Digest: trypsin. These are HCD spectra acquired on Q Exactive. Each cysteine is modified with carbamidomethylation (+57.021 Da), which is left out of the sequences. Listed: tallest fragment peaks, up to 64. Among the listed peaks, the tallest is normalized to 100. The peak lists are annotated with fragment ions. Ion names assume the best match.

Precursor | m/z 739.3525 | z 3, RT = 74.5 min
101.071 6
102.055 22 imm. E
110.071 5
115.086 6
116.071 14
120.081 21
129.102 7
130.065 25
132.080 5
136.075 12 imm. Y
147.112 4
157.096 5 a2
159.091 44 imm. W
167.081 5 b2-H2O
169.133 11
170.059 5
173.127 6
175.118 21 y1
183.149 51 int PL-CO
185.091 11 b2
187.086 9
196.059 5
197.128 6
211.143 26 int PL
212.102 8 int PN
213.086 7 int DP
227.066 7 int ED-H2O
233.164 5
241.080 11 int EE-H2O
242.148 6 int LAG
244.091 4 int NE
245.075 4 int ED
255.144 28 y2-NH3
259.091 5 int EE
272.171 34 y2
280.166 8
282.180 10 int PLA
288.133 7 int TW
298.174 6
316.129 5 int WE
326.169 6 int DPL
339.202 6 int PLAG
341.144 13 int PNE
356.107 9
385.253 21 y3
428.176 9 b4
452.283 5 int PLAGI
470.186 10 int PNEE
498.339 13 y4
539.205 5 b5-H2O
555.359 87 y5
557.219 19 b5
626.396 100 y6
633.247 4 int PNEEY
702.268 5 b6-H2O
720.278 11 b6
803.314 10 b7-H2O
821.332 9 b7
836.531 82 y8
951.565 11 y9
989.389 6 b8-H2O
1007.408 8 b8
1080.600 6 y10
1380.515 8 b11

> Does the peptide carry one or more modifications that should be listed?
No, nothing to report.

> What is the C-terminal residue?
Residue: arginine (R).

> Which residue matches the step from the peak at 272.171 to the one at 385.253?
Observed 113.082, residue mass 113.084, matched to leucine or isoleucine (L/I).

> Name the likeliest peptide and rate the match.
SPNEEYTWEEDPLAGIIPR 99%

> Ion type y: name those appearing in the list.
y1, y2, y3, y4, y5, y6, y8, y9 and y10.

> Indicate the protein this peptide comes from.
Kinesin-like protein KIF11 (KIF11, P52732), residues 120 to 138.

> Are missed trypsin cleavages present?
Zero.